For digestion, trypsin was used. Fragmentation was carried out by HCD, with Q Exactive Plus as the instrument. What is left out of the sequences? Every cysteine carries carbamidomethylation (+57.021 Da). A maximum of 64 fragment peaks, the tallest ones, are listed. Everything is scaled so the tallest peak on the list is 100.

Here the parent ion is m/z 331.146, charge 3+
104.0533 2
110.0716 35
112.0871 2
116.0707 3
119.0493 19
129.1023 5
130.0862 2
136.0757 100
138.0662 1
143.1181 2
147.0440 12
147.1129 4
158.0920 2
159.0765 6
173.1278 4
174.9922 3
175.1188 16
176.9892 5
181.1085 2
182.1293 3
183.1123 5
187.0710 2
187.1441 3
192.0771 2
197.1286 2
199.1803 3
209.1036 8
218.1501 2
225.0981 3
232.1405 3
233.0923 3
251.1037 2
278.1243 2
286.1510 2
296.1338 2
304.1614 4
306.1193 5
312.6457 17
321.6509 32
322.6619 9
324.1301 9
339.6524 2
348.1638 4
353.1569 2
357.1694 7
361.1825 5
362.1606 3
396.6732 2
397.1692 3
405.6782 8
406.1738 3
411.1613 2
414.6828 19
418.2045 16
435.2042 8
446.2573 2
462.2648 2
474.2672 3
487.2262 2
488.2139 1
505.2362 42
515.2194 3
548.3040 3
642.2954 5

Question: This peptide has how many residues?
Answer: Its length is 9 residues.

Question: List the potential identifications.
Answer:
#1 YDAHSGGER | firm

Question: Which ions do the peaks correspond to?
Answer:
175.12	y1
304.16	y2
361.18	y3
418.20	y4
505.24	y5
642.30	y6
321.65	y6++
357.17	y7++
414.68	y8++
158.09	y1-NH3
286.15	y2-H2O
487.23	y5-H2O
488.21	y5-NH3
312.65	y6-H2O++
348.16	y7-H2O++
405.68	y8-H2O++
406.17	y8-NH3++
251.10	a2
159.08	internal DA-CO
181.11	internal AH-CO
187.07	internal DA
209.10	internal AH
225.10	internal HS
278.12	internal AHS-H2O
296.13	internal AHS
324.13	internal DAH
353.16	internal AHSG
411.16	internal DAHS
110.07	imm H
112.09	imm R-NH3
136.08	imm Y